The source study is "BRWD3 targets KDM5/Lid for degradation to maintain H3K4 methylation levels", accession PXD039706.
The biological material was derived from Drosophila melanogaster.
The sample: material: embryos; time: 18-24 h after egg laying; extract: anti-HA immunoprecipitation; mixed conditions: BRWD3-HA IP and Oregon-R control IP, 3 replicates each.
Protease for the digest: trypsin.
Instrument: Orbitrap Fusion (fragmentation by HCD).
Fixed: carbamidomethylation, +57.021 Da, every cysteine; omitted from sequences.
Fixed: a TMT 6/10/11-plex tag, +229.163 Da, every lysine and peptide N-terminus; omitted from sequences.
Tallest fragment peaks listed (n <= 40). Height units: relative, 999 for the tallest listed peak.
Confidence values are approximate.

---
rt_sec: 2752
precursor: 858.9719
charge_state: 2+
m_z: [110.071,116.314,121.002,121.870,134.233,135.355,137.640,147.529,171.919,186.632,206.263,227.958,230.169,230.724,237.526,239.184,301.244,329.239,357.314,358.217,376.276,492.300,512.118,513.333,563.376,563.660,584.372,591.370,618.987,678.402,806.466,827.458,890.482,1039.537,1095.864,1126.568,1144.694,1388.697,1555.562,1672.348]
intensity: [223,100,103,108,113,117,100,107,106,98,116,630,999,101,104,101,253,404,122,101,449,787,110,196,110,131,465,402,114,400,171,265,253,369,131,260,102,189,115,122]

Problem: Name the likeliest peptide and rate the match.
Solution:
1. VYVSPDAGDAHK [0.99]

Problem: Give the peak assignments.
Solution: y1 (376.276) | y2 (513.333) | y3 (584.372) | y6 (827.458) | y8 (1039.537) | y9 (1126.568) | y11 (1388.697) | b1 (329.239) | b2 (492.300) | b3 (591.370) | b4 (678.402) | b6 (890.482) | a1 (301.244) | a3 (563.376) | imm(H) (110.071) | cleaved tag (230.169)

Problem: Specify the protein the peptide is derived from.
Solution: Filamin-A (cher, Q9VEN1), residues 1889 to 1900; it is shared, with other genes numbering 2.

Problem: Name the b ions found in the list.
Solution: b1, b2, b3, b4 and b6.

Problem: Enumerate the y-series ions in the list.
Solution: y1, y2, y3, y6, y8, y9 and y11.

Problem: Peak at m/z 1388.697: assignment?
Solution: Ion y11 is the peak at m/z 1388.697: the last 11 residues (YVSPDAGDAHK), charge 1+.